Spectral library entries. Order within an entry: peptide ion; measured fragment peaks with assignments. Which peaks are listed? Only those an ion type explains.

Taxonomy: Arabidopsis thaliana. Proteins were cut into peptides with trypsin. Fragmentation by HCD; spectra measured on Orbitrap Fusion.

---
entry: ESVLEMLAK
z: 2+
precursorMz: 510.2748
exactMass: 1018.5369
MZ: [84.044, 84.080, 86.096, 102.055, 129.102, 130.086, 147.113, 185.164, 189.086, 199.071, 213.159, 215.139, 217.082, 218.150, 243.134, 261.091, 298.140, 331.234, 374.176, 411.225, 445.212, 462.275, 487.259, 540.262, 573.307, 591.318, 704.402, 803.473, 890.494]
RelativeIntensity: [16, 6, 81, 11, 11, 5, 20, 11, 14, 21, 6, 5, 14, 38, 23, 9, 18, 26, 23, 13, 10, 44, 8, 7, 17, 85, 100, 21, 6]
annotation: ["imm E-H2O", "imm K-NH3", "imm L/I", "a1", "y1-H2O", "y1-NH3", "y1", "VL-CO internal", "a2", "b2-H2O", "VL internal", "LE-CO internal", "b2", "y2", "LE internal", "EM internal", "b3-H2O", "y3", "LEM internal", "b4-H2O", "EMLA internal", "y4", "LEML internal", "b5-H2O", "y5-H2O", "y5", "y6", "y7", "y8"]
P(correct): 99%

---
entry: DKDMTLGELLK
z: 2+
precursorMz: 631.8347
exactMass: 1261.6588
MZ: [129.102, 130.086, 147.113, 226.119, 244.129, 260.197, 300.156, 341.146, 359.157, 373.283, 413.239, 490.195, 502.315, 559.347, 574.328, 591.240, 623.334, 672.430, 743.345, 761.358, 773.480, 890.389, 904.516, 1002.536, 1019.547]
RelativeIntensity: [100, 14, 29, 49, 27, 21, 14, 11, 40, 13, 5, 8, 4, 25, 5, 4, 15, 13, 4, 8, 24, 6, 17, 6, 28]
annotation: ["y1-H2O", "y1-NH3", "y1", "b2-H2O", "b2", "y2", "LGE internal", "b3-H2O", "b3", "y3", "LGEL internal", "b4", "y4", "y5", "y10(2+)", "b5", "prec-NH3(2+)", "y6", "b7-H2O", "b7", "y7", "b8", "y8", "y9-NH3", "y9"]
P(correct): 99%

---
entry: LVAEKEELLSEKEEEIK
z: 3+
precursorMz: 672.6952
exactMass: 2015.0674
MZ: [129.102, 130.086, 147.113, 185.165, 201.085, 213.160, 260.197, 284.197, 372.179, 458.224, 496.251, 500.268, 518.283, 601.980, 629.318, 635.005, 647.323, 738.380, 775.425, 799.419, 802.427, 866.952, 878.945, 902.465, 904.465, 912.506, 951.996, 991.497, 1104.579, 1346.705, 1475.758]
RelativeIntensity: [28, 9, 16, 65, 4, 32, 22, 6, 5, 6, 11, 5, 5, 24, 4, 16, 10, 14, 10, 10, 16, 17, 5, 100, 12, 17, 7, 31, 14, 7, 10]
annotation: ["y1-H2O", "y1-NH3", "y1", "a2", "AE internal", "b2", "y2", "b3", "EEL internal", "AEKE internal", "y8(2+)", "y4-H2O", "y4", "y15(3+)", "y5-H2O", "y16(3+)", "y5", "y12(2+)", "y6", "b7", "y13(2+)", "y14(2+)", "b15(2+)", "y15(2+)", "y7", "b8", "y16(2+)", "y8", "y9", "y11", "y12"]
P(correct): 99%

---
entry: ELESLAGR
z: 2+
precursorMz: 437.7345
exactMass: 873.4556
MZ: [84.044, 86.096, 102.054, 112.086, 129.065, 158.092, 173.128, 175.118, 199.071, 201.123, 215.113, 215.139, 217.082, 225.123, 232.140, 243.134, 286.151, 303.177, 312.154, 330.168, 354.166, 416.262, 441.198, 485.288, 486.266, 503.294, 614.326, 632.336, 745.416]
RelativeIntensity: [21, 55, 50, 3, 7, 11, 7, 19, 14, 4, 11, 93, 8, 27, 34, 13, 15, 75, 6, 4, 8, 29, 5, 3, 4, 100, 22, 89, 4]
annotation: ["imm E-H2O", "imm L/I", "a1", "imm R-NH3", "AG internal", "y1-NH3", "SL-CO internal", "y1", "ES-H2O internal", "SL internal", "y2-NH3", "a2", "ES internal", "b2-H2O", "y2", "b2", "y3-NH3", "y3", "LES-H2O internal", "LES internal", "b3-H2O", "y4", "b4-H2O", "y5-H2O", "y5-NH3", "y5", "y6-H2O", "y6", "y7"]
P(correct): 99%